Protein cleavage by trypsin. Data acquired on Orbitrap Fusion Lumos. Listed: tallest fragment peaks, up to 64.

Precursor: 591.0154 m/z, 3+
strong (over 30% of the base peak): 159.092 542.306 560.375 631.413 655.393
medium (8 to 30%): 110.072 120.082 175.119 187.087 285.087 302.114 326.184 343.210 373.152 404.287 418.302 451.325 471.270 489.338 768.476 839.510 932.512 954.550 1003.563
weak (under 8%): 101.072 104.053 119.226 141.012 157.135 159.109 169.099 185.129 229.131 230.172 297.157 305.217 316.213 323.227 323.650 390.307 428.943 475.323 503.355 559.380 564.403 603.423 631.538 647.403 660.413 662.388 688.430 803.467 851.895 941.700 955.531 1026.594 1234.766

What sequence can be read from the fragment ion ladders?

The precursor, m/z 591.0154 with charge state 3+, has neutral mass 1770.024 Da.

The y ions, taken from the C-terminus, build up from water plus a proton (19.018):
y1 175.119: +156.101 = R
y3 343.210: +168.091 = maybe A + P; order not shown
y4 471.270: +128.060 = Q
y5 542.306: +71.036 = A
y6 655.393: +113.087 = L/I
y7 768.476: +113.083 = L/I
y8 839.510: +71.034 = A
y9 954.550: +115.040 = D
MH+ minus the last y ion: 816.48 = a stretch that the mass alone does not identify

b ladder from the N-terminus, baseline proton = 1.007:
b1 418.302: +417.295 = L/I with the terminal +304.21
b2 489.338: +71.036 = A
b3 560.375: +71.037 = A
b4 631.413: +71.038 = A
b6 932.512: +301.099 = maybe D + W; order not shown
b7 1003.563: +71.051 = A

Between the cleavages of b 631.413 and y 954.550, by the precursor mass: 186.08 = W

The steps fix (tmtpro)-LAAAWDALLAQ[168.091]R, where a mass stands for residues that they leave open. Leu and Ile weigh the same, so both are written L.

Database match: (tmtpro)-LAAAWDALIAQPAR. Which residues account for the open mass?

168.091 = PA (calculated 168.090)
The peptide's calculated mass is 1770.011 Da.

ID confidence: secure, 99%
Annotation:
immonium Q: 101.07
internal AL-CO: 157.14
immonium W: 159.09
internal PA: 169.10
y1: 175.12
internal AL: 185.13
y2-NH3: 229.13
internal AQP: 297.16
internal WD: 302.11
intact tag: 305.22
y3-NH3: 326.18
y3: 343.21
internal AWD: 373.15
a1: 390.31
b1: 418.30
y4: 471.27
b2: 489.34
y5: 542.31
b3: 560.38
b4: 631.41
y6: 655.39
y7: 768.48
y8: 839.51
b6: 932.51
y9: 954.55
b7: 1003.56